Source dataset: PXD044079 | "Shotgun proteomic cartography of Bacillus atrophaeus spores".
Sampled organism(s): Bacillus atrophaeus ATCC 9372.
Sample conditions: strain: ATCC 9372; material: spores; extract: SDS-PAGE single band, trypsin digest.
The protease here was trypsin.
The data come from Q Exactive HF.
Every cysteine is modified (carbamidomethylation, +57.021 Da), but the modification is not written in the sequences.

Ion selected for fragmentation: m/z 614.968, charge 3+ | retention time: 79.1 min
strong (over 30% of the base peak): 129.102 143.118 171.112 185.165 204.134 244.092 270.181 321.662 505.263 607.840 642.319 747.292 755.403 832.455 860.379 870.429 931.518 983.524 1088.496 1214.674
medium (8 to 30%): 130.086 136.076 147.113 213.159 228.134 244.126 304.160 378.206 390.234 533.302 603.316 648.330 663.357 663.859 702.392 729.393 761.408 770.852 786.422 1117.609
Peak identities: 147.113 is y1 +K, 204.134 is y2 +G, 390.234 is y4 +SV, 505.263 is y5 +D, 642.319 is y6 +H, 321.662 is y6 2+, 755.403 is y7 +L, 378.206 is y7 2+, 870.429 is y8 +D, 983.524 is y9 +L, 244.126 is b2 +KD, 747.292 is b6, 860.379 is b7 +L, 1088.496 is b9 +LD, 770.852 is b13 2+, 129.102 is y1-H2O, 130.086 is y1-NH3
Candidates, best first:
#1 KDMQDELLDLHDSVGK	99%
Modifications: none | Chemical formula: C77H127N21O29S | Share of listed intensity explained: 40% | Cleavages seen: 11 of 15 | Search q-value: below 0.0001 | Source protein: Quaternary amine transport ATP-binding protein (BATR1942_20135, A0ABM5M468)
Further peaks fit a co-eluting peptide: GIVLNEPSVVALDKNSGK (3+), giving 171.112 is b2, 270.181 is b3, 533.302 is y5, 648.330 is y6, 761.408 is y7, 832.455 is y8, 931.518 is y9, 1214.674 is y12